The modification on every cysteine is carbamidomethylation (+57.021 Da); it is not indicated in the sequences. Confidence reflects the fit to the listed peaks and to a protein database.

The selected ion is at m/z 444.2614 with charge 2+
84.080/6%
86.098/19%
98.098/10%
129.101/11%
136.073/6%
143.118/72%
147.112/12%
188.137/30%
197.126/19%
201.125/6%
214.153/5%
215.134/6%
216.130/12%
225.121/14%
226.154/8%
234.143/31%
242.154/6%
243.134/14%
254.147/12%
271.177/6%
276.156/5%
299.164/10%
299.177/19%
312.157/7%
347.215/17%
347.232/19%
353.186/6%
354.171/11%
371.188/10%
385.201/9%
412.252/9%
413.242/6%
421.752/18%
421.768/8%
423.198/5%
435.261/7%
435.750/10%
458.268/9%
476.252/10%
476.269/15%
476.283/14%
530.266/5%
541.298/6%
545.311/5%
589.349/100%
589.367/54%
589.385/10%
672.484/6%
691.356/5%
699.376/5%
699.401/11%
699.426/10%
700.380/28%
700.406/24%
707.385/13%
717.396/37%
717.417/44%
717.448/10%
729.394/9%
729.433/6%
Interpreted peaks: 84.080: imm(K-NH3), 86.098: imm(L/I), 129.101: y1-H2O, 143.118: a2, 147.112: y1, 216.130: y2-H2O, 225.121: internal LE-H2O, 234.143: y2, 243.134: internal LE, 271.177: a3, 299.177: b3, 347.232: y3, 371.188: internal QLE, 412.252: b4, 435.261: precursor-H2O²⁺, 435.750: precursor-NH3²⁺, 458.268: y4-H2O, 476.269: y4, 541.298: b5, 589.349: y5, 699.401: y6-H2O, 700.380: y6-NH3, 717.417: y6
Potential peptides:
#1 GLQLELSK, possible, 55%
#2 GQLLELSK, unlikely, 15%
These differ by one swap of neighbours.

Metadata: This sample is of Homo sapiens origin. The protease here was trypsin. Instrument | TripleTOF 5600.